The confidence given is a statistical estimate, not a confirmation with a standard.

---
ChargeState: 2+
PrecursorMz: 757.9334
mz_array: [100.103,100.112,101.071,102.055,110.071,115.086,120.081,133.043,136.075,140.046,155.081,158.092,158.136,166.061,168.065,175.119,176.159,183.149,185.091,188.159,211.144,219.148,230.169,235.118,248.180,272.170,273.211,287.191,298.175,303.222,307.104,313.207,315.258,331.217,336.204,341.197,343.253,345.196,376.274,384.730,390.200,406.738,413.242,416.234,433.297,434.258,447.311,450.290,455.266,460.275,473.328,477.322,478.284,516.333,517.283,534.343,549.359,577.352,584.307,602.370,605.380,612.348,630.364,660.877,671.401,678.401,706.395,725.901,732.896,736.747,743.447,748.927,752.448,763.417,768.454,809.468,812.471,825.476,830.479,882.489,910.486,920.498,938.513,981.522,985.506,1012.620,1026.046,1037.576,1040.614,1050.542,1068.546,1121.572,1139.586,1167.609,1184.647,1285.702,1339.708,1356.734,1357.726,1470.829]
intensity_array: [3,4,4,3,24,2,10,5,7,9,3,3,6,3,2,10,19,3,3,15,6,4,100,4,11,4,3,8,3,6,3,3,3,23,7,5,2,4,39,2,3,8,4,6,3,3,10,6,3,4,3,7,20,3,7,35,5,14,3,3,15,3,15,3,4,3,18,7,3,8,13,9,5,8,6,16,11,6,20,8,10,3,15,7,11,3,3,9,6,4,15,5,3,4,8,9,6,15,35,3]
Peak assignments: y1 +K[+229.1629] (376.274), y2 +A (447.311), y3 +S (534.343), y4 +A (605.380), y5 +F (752.448), y6 +G (809.468), y7 +E (938.513), y8 +V (1037.576), y9 +F (1184.647), b1 +[+229.1629]-T (331.217), b2 +F (478.284), b3 +V (577.352), b4 +E (706.395), b5 +G (763.417), b6 +F (910.486), b7 +A (981.522), b8 +S (1068.546), b9 +A (1139.586), y3-H2O (516.333), y7-H2O (920.498), b2-H2O (460.275), b8-H2O (1050.542), b9-H2O (1121.572), a1 (303.222), a2 (450.290), a3 (549.359), a4 (678.401), a6 (882.489), prec-H2O 2+ (748.927), imm(E) (102.055), imm(F) (120.081), intact tag (230.169)
Top candidate: [+229.1629]-TFVEGFASAK[+229.1629]
P(correct): 99%
Also possible: nothing close
Mods: a TMT 6/10/11-plex tag on the N-terminus and a TMT 6/10/11-plex tag on K10; Monoisotopic mass: 1513.8546 Da; Mass error: -1.6 ppm; Share of listed intensity explained: 50%; Backbone bonds with an ion: 9 of 9; Taxon: Nematostella vectensis; Order taken from the database: none

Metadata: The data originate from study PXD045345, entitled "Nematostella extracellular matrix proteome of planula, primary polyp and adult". The sample under study is from Nematostella vectensis. Experimental condition: material: decellularized mesoglea (extracellular matrix). Proteins were subjected to digestion with trypsin. MS used: Q Exactive.